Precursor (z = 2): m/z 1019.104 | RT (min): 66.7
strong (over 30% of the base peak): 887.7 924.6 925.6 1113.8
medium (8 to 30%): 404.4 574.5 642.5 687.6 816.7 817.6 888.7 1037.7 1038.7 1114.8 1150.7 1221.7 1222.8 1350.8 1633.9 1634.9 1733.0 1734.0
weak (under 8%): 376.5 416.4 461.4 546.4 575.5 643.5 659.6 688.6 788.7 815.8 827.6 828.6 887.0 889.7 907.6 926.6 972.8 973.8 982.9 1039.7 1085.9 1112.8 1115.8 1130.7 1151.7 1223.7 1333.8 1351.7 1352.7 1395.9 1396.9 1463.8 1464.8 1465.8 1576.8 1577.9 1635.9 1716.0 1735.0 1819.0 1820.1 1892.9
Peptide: [iTRAQ8plex]-VGLLEALLPGQPEAVAR [high, 99%]
Modified residues: an iTRAQ 8-plex tag on the N-terminus
Calculated mass: 2036.1937 Da
Matched intensity: 86%
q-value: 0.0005
From protein: Glutathione synthetase (Gss, P46413)
Order not fixed by the main ion series: G10-Q11, P12-E13, A14-R17
Identified fragments: 416.4 y4, 642.5 y6 +PE, 827.6 y8 +GQ, 924.6 y9 +P, 1037.7 y10 +L, 1150.7 y11 +L, 1221.7 y12 +A, 1350.8 y13 +E, 1463.8 y14 +L, 1633.9 y16 +GL, 404.4 b1 +[iTRAQ8plex]-V, 461.4 b2 +G, 574.5 b3 +L, 687.6 b4 +L, 816.7 b5 +E, 887.7 b6 +A, 1113.8 b8 +LL, 1395.9 b11 +PGQ, 907.6 y9-NH3, 1333.8 y13-NH3, 982.9 b7-H2O, 376.5 a1, 546.4 a3, 788.7 a5, 972.8 a7, 575.5 b3 M+1, 643.5 y6 M+1, 688.6 b4 M+1, 817.6 b5 M+1, 828.6 y8 M+1, 888.7 b6 M+1, 925.6 y9 M+1, 1038.7 y10 M+1, 1114.8 b8 M+1, 1151.7 y11 M+1, 1222.8 y12 M+1, 1351.7 y13 M+1, 1396.9 b11 M+1, 1464.8 y14 M+1, 1634.9 y16 M+1

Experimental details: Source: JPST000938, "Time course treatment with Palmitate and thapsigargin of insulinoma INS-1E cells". Species of origin: Rattus rattus. Experimental condition: material: INS-1E insulinoma cells; strain: INS-1E. Digestion: trypsin. Acquisition details: instrument LTQ Orbitrap Velos, fragmentation CID. Fragment tolerance: 0.5 m/z.